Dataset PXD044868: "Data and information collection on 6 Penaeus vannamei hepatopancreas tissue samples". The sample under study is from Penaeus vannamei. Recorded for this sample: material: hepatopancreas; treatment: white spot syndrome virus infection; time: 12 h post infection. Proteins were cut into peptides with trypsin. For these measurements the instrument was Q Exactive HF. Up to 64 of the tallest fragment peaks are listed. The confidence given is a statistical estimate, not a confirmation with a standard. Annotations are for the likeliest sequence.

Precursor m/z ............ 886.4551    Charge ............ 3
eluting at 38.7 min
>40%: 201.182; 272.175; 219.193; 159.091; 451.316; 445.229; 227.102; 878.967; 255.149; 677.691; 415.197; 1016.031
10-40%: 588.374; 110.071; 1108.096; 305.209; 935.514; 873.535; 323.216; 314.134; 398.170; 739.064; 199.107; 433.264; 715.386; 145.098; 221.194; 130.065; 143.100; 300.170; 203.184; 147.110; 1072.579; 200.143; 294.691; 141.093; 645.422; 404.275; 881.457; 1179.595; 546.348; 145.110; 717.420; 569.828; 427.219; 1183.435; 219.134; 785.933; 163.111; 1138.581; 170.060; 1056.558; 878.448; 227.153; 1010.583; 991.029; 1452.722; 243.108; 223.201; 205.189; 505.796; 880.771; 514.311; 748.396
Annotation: 451.316 is y1, 588.374 is y2, 294.691 is y2++, 717.420 is y3, 785.933 is y7++, 878.967 is y9++, 935.514 is y10++, 1056.558 is y12++, 1179.595 is y14++, 300.170 is b2, 415.197 is b3, 991.029 is y11-NH3++, 272.175 is a2, 880.771 is p-NH3+++, 110.071 is Imm-H, 159.091 is Imm-W
Suggested sequence: WLDMNQLGEK[iTRAQ8plex]EEYEHK[iTRAQ8plex] (99%)
PTMs: an iTRAQ 8-plex tag on K10 and an iTRAQ 8-plex tag on K16; Molecular formula: C104[13C]14H181N29[15N]2O36S; Error: +0.7 ppm; Intensity explained: 31%; Bonds covered: 9 of 15; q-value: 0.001